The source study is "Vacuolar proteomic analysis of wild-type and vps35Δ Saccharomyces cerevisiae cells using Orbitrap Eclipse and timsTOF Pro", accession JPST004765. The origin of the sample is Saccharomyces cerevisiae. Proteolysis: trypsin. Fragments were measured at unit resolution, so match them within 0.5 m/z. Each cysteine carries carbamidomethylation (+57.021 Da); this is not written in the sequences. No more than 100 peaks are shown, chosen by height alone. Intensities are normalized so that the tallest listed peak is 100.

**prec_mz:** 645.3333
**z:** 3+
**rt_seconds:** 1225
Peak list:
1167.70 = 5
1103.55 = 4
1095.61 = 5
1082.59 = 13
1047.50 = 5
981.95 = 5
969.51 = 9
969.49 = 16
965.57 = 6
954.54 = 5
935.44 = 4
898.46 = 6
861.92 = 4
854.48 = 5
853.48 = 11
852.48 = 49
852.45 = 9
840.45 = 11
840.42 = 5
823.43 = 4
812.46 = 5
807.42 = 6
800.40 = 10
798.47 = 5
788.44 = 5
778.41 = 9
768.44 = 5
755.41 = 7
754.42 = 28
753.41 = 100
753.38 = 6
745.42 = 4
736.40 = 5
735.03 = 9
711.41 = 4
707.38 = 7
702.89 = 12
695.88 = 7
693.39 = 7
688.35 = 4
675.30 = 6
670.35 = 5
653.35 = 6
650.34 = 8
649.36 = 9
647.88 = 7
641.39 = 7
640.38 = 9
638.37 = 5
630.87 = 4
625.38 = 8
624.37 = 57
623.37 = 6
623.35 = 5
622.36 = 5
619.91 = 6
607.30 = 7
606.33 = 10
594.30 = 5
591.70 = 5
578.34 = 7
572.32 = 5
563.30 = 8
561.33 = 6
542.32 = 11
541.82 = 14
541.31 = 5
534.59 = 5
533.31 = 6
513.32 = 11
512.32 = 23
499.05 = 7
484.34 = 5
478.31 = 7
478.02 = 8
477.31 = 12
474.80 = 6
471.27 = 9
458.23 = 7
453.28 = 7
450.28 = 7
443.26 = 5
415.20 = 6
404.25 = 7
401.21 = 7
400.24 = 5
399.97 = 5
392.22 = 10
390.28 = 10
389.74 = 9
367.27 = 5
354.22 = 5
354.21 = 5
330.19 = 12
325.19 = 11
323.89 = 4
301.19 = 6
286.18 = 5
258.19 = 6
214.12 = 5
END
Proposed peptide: GLNNIQAEELVEFSSGVK - 0.99
Molecular formula: C84H136N22O30
Intensity explained: 49%
Bonds covered: 11 of 17
Protein's organism: Saccharomyces cerevisiae
Precursor neutral mass: 1932.978 Da
Residues the ladder does not order: G1-N4, S15-K18
Fragment annotation: 390.28 -> y4 | 477.31 -> y5 | 624.37 -> y6 | 753.41 -> y7 | 852.48 -> y8 | 965.57 -> y9 | 647.88 -> y12++ | 768.44 -> y14++ | 512.32 -> b5 | 640.38 -> b6 | 711.41 -> b7 | 840.45 -> b8 | 969.49 -> b9 | 1082.59 -> b10 | 541.82 -> b10++ | 286.18 -> y3-NH3 | 606.33 -> y6-H2O | 736.40 -> y7-NH3 | 702.89 -> y13-H2O++ | 622.36 -> b6-H2O | 623.37 -> b6-NH3 | 693.39 -> b7-H2O | 823.43 -> b8-NH3 | 513.32 -> b5 iso1 | 625.38 -> y6 iso1 | 754.42 -> y7 iso1 | 853.48 -> y8 iso1